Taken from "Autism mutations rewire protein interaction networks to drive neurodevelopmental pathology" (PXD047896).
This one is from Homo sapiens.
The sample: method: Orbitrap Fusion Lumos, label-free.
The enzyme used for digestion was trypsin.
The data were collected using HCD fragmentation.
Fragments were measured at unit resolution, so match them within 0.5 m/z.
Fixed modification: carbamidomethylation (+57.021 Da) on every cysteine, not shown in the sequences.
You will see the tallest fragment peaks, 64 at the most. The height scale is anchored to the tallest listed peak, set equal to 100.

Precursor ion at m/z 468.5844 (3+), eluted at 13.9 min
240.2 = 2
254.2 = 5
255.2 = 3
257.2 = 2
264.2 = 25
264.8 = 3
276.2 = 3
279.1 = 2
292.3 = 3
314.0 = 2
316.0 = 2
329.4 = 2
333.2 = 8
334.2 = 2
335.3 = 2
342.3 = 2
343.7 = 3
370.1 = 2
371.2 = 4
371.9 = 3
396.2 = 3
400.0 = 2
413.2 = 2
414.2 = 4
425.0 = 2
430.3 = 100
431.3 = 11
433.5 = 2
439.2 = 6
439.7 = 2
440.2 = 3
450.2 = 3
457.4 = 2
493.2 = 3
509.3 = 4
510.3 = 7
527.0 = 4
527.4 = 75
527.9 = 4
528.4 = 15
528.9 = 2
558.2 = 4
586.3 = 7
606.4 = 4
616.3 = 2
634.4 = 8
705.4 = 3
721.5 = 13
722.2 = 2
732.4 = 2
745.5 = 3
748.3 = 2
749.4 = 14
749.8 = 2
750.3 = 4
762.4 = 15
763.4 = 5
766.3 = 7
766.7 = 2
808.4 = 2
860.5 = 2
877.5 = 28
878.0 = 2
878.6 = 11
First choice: DGKREYKPPGTR
How sure: very high
Not ruled out: none in contention
Mass error: -0.2 ppm | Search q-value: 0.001 | Source protein: Dual specificity tyrosine-phosphorylation-regulated kinase 1A (DYRK1A, Q13627)
Identified fragments: {"276.2": "y2", "333.2": "y3", "430.3": "y4", "527.4": "y5", "264.2": "y5²⁺", "616.3": "y10²⁺", "457.4": "b4", "586.3": "b5", "749.4": "b6", "877.5": "b7", "413.2": "y4-NH3", "509.3": "y5-H2O", "510.3": "y5-NH3", "431.3": "y4 isotope"}